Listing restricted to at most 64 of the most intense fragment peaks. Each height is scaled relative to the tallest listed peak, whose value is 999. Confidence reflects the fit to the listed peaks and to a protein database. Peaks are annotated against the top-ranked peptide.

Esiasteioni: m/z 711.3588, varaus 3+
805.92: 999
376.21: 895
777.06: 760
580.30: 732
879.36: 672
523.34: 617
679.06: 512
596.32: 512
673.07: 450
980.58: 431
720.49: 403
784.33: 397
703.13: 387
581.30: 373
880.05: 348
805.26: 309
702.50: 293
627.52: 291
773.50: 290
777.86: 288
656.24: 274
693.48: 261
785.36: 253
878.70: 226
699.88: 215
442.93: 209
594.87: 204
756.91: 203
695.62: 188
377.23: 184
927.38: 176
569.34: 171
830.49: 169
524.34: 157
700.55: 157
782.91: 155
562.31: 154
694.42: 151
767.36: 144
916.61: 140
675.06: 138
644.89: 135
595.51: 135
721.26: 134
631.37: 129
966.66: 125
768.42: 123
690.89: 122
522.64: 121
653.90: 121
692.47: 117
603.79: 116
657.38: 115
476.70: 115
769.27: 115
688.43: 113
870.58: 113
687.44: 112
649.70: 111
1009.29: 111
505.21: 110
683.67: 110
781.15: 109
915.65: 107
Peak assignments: 376.21 -> y1+, 377.23 -> y1+ isotope, 505.21 -> y7++ or y2-H2O+, 523.34 -> y2+, 524.34 -> y2+ isotope, 580.30 -> y3+, 581.30 -> y3+ isotope, 627.52 -> b8++, 675.06 -> y10++, 693.48 -> y4+, 694.42 -> y4+ isotope, 720.49 -> b10++, 777.06 -> b11++, 784.33 -> b4+, 785.36 -> b4+ isotope, 805.26 -> b12++, 870.58 -> y13++, 879.36 -> y6+ or b13++
Match: [+229.1629]-YDFEPENEGELGFK[+229.1629]
Posterior probability: 99%
Modified residues: a TMT 6/10/11-plex tag on the N-terminus and a TMT 6/10/11-plex tag on K14; Elemental formula: C92[13C]8H144N18[15N]2O31; Calculated monoisotopic mass: 2131.0515 Da; Precursor mass error: +1.4 ppm; Explained intensity: 41%; Bonds covered: 7 of 13; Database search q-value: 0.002; Neutral mass: 2131.055 Da; Cleavage: one end was not made by the enzyme; Residues the ladder does not order: D2-E4, P5-E8, G9-E10

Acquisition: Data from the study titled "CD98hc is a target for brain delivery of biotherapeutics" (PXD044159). The sample analysed here came from Homo sapiens. Proteins were subjected to digestion with trypsin. Instrument = Orbitrap Fusion; fragmentation = CID. Fragments were measured at unit resolution, so match them within 0.5 m/z.